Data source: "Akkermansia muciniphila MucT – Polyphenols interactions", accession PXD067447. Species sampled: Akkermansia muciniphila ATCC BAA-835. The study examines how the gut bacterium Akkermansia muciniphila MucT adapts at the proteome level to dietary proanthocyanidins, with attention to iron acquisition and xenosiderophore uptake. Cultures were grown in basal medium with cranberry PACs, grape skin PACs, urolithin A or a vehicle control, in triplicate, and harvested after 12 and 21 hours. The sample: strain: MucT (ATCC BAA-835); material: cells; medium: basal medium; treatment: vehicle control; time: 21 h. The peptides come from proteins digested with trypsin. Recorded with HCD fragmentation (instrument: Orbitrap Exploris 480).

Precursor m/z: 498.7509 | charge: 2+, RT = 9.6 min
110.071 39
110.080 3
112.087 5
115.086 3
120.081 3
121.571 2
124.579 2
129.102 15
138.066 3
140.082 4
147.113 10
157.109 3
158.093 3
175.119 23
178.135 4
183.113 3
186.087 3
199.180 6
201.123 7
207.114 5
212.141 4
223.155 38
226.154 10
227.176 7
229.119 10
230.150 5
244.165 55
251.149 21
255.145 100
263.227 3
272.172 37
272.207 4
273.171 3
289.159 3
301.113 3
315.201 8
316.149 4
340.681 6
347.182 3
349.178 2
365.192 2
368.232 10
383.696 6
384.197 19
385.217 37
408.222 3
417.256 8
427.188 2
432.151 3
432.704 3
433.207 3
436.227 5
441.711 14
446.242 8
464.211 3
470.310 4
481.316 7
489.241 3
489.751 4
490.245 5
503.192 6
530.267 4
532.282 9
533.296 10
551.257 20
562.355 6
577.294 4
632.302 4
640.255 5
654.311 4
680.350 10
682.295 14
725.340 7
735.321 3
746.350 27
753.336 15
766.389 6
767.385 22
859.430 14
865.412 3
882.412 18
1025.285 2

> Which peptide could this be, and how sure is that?
HINADMAPK
Confidence: 0.99

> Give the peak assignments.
{"Imm-H": 110.071, "y1-H2O": 129.102, "y1": 147.113, "a2": 223.155, "y2-H2O": 226.154, "y2": 244.165, "b2": 251.149, "internal-NAD": 301.113, "y3": 315.201, "b3-H2O": 347.182, "b3": 365.192, "internal-NADM": 432.151, "b4": 436.227, "y4": 446.242, "parent-H2O 2+": 489.751, "b5": 551.257, "y6": 632.302, "b6": 682.295, "a7": 725.340, "b7-H2O": 735.321, "y7": 746.350, "b7": 753.336, "y8": 859.430}

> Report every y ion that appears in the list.
y1, y2, y3, y4, y6, y7 and y8.

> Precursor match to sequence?
Referenced to the computed m/z of 498.7502, the error is +1.4 ppm.

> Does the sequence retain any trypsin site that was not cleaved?
It has none.

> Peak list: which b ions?
b2, b3, b4, b5, b6 and b7.